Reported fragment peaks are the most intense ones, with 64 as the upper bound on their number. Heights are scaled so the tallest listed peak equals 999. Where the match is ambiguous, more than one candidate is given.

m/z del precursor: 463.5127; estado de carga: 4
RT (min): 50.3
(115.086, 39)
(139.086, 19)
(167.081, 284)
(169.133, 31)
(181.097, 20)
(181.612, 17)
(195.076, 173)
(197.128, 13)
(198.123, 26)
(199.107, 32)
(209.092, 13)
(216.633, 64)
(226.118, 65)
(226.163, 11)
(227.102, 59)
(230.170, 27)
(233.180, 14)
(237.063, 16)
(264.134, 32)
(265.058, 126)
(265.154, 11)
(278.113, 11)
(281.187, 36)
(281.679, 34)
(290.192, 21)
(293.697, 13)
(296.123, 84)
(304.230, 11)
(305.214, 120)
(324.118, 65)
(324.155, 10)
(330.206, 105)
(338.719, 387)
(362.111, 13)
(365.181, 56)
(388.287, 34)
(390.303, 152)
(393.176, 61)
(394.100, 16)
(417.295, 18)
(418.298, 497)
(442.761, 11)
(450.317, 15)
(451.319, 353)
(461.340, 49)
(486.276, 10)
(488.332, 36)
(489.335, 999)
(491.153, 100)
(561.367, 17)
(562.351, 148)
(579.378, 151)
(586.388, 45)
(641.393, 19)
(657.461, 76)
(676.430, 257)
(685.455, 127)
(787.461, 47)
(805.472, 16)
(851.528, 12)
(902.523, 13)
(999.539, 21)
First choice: (tmtpro)-LAPVPS(ph)PEPQK(tmtpro)
Reliability: 0.99
Chemical formula: C69[13C]14H138N15[15N]4O25P
Precursor mass error: +0.9 ppm
Intensity explained: 78%
Neutral mass: 1850.022 Da
What each peak is:
(115.086, 39) "unknown"
(139.086, 19) "unknown"
(167.081, 284) "unknown"
(169.133, 31) "internal-PV-CO"
(181.097, 20) "unknown"
(181.612, 17) "unknown"
(195.076, 173) "unknown"
(197.128, 13) "internal-PV"
(198.123, 26) "internal-PQ-CO"
(199.107, 32) "internal-PE-CO"
(209.092, 13) "internal-PE-H2O"
(216.633, 64) "unknown"
(226.118, 65) "internal-PQ"
(226.163, 11) "y1++"
(227.102, 59) "internal-PE"
(230.170, 27) "unknown"
(233.180, 14) "unknown"
(237.063, 16) "internal-PS(ph)-CO"
(264.134, 32) "unknown"
(265.058, 126) "internal-PS(ph)"
(265.154, 11) "unknown"
(278.113, 11) "unknown"
(281.187, 36) "unknown"
(281.679, 34) "y2-NH3++"
(290.192, 21) "y2++"
(293.697, 13) "unknown"
(296.123, 84) "unknown"
(304.230, 11) "unknown"
(305.214, 120) "tag ion"
(324.118, 65) "unknown"
(324.155, 10) "internal-PEP"
(330.206, 105) "y3-NH3++"
(338.719, 387) "y3++"
(362.111, 13) "internal-PS(ph)P"
(365.181, 56) "unknown"
(388.287, 34) "unknown"
(390.303, 152) "a1"
(393.176, 61) "unknown"
(394.100, 16) "internal-S(ph)PE"
(417.295, 18) "unknown"
(418.298, 497) "b1"
(442.761, 11) "y5-H2O++"
(450.317, 15) "unknown"
(451.319, 353) "y1"
(461.340, 49) "a2"
(486.276, 10) "y6-H3PO4++"
(488.332, 36) "unknown"
(489.335, 999) "b2"
(491.153, 100) "internal-PS(ph)PE"
(561.367, 17) "y2-H2O"
(562.351, 148) "y2-NH3"
(579.378, 151) "y2"
(586.388, 45) "b3"
(641.393, 19) "unknown"
(657.461, 76) "a4"
(676.430, 257) "y3"
(685.455, 127) "b4"
(787.461, 47) "y4-H2O"
(805.472, 16) "y4"
(851.528, 12) "b6-H3PO4"
(902.523, 13) "y5"
(999.539, 21) "unknown"

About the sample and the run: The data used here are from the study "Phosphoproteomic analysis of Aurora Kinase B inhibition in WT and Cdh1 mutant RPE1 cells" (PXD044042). The biological material was derived from Homo sapiens. Sample conditions: strain: RPE1; material: cells; tmt mix: wild type and Cdh1 mutant, barasertib and untreated. The proteins had been digested by trypsin. How were the spectra acquired? On Orbitrap Eclipse, using HCD.